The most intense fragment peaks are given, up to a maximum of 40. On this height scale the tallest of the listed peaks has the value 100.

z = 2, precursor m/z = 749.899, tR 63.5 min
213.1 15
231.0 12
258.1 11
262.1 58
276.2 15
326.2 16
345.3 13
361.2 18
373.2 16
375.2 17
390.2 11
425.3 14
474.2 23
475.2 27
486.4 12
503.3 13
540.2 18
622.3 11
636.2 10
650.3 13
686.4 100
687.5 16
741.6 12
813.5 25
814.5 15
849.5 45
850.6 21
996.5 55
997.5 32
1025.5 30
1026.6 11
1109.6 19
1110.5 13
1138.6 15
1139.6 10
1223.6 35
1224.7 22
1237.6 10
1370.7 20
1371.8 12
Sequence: KFNIFYPDLVDK
Confidence: secure
Elemental formula: C73H107N15O19; Theoretical neutral mass: 1497.7868 Da; Matched intensity: 87%; Cleavages seen: 9 of 11; Termini: one end was not made by the enzyme
Peak assignments:
mz,ion
686.4,y6
262.1,y2
996.5,y8
849.5,y7
1223.6,y10
997.5,y8 13C
1025.5,b8
475.2,a4
813.5,b6
474.2,y4
1224.7,y10 13C
850.6,y7 13C
1370.7,y11
1109.6,y9
361.2,y3
687.5,y6 13C
373.2,b3-NH3
814.5,b6 13C
1138.6,b9
276.2,b2
425.3,y7²⁺
1110.5,y9 13C
650.3,b5
503.3,b4
486.4,b4-NH3
1371.8,y11 13C
390.2,b3
622.3,a5
1026.6,b8 13C
258.1,b2-H2O
1139.6,b9 13C
1237.6,b10

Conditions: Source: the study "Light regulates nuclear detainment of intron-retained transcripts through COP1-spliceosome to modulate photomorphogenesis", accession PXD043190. Derived from Arabidopsis thaliana. The sample: genotype: DCS6 overexpression (YFP tag); treatment: immunoprecipitation bait DCS6 (YFP tag). Proteolysis: trypsin. Instrument = Orbitrap Fusion; fragmentation = HCD. Fragment masses are of low resolution, good to about 0.5 m/z.